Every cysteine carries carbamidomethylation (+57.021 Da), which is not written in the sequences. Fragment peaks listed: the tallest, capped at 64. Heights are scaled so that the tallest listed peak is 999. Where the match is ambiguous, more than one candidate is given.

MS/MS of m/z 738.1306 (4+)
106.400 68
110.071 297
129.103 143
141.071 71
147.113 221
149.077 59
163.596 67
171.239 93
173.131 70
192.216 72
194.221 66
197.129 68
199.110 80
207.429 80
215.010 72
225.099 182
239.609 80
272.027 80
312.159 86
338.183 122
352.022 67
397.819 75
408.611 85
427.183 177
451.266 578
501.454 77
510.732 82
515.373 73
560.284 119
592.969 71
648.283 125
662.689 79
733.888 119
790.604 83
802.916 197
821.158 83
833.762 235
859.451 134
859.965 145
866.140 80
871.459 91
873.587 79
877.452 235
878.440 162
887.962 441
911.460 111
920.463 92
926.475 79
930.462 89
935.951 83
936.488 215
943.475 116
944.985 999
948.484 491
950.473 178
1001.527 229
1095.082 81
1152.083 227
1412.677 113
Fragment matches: 110.071 (H immonium); 129.103 (y1-H2O); 147.113 (y1); 197.129 (int. PV); 225.099 (b2); 312.159 (int. PVD); 338.183 (b3); 427.183 (int. PVDD); 451.266 (b4); 560.284 (y5-H2O); 733.888 (precursor-NH3++++); 802.916 (y13++); 833.762 (y22+++); 859.451 (y14++); 871.459 (y23+++); 877.452 (b8); 887.962 (y15++); 911.460 (b24+++); 930.462 (b9-H2O); 936.488 (y16-NH3++); 944.985 (y16++); 948.484 (b9); 1001.527 (y17++); 1152.083 (y20++)
Candidate sequences:
1. HSLLPVDDAINGLSEEQRQLRQTMAK: 90%
PTMs: none | Elemental formula: C124H209N39O42S | Monoisotopic mass: 2948.5138 Da | Mass error: -6.9 ppm | Intensity explained: 65% | Cleavages seen: 12 of 25 | From protein: Isovaleryl-CoA dehydrogenase, mitochondrial (IVD, P26440) | Location: 33-58 | Observed mass: 2948.493 Da | Order taken from the database: H1-S2, P5-V6, S14-M24

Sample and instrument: Biological source: Homo sapiens. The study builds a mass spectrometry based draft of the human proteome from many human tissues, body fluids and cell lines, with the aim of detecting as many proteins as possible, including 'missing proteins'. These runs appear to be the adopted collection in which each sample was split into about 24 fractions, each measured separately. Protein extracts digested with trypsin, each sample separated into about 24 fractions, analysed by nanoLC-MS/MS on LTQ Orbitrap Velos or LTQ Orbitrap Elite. Which fragmentation method? HCD.